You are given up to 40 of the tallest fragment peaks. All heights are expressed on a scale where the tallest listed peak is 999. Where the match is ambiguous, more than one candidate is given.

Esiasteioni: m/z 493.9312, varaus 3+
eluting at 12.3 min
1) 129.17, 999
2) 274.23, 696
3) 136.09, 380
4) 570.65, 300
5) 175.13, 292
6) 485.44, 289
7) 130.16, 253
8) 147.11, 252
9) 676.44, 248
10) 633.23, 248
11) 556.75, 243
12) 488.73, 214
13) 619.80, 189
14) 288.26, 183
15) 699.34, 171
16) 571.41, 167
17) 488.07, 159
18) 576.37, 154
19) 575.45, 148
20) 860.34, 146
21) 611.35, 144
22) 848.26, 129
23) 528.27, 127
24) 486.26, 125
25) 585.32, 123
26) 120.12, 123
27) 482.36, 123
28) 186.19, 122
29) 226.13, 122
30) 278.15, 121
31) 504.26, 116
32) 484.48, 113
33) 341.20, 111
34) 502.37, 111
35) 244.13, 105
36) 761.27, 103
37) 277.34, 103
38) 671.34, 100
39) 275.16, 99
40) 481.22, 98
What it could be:
1) KLYNLSKEDDVR	99%
Chemical formula: C64H106N18O22
Precursor error: -0.8 ppm
Explained intensity: 36%
Bonds covered: 9 of 11
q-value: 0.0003
Order not shown by the fragments: Y3-N4
Fragment assignments:
ion	m/z
imm Y	136.09
y1	175.13
y2	274.23
y8++	481.22
precursor-H2O+++	488.07
b8++	488.73
y4	504.26
y10++	619.80
y5	633.23
y11++	676.44
y6	761.27
y7	848.26

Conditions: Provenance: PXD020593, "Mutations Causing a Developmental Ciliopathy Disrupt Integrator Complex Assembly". Species in the dataset: Drosophila melanogaster and Homo sapiens. Nuclear extracts, anti-FLAG agarose immunoprecipitation, S-Trap digestion with trypsin; nanoLC-MS/MS on C18 PepMap column, Orbitrap Fusion, positive mode top-speed DDA with ion-trap CID MS/MS, label free. Sample details: strain: S2. Proteins were subjected to digestion with trypsin. Instrument: Orbitrap Fusion. Low-resolution MS/MS; allow 0.5 m/z on fragment masses.